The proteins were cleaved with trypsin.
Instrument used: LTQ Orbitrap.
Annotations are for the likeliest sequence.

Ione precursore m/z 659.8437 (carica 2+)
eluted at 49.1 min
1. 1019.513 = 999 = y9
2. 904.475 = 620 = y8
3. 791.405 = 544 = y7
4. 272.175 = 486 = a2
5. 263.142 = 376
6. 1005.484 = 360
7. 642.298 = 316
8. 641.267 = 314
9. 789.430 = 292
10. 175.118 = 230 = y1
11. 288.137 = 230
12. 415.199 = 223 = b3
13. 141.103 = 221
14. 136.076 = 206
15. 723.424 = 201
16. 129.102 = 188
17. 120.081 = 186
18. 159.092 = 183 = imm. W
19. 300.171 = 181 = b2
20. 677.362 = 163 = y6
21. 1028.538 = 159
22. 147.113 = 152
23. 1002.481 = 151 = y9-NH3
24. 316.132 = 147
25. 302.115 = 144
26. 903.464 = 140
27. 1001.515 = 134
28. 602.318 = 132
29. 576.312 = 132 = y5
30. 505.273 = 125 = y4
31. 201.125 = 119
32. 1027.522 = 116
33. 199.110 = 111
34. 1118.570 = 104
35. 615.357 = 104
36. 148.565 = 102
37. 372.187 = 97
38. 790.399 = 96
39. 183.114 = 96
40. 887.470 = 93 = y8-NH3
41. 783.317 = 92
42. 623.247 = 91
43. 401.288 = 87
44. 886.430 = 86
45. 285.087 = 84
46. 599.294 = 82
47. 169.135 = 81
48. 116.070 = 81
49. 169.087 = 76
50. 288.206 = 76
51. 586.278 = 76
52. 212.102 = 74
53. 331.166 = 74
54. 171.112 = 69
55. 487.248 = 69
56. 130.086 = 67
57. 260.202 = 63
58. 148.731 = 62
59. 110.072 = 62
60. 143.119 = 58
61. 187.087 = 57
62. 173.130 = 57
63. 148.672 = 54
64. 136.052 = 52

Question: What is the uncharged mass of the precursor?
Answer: 1317.673 Da = 2 × (m/z − 1.00728).

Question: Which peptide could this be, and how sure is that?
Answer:
1) LWDLNTAQTTR (confidence 99%)

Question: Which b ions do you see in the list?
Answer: b2 and b3.

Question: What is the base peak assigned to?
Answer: What appears at m/z 1019.513 is y9, namely the last 9 residues (DLNTAQTTR), charge 1+.

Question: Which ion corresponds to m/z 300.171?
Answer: Ion: b2. m/z: 300.171. Corresponds to the first 2 residues (LW), charge 1+.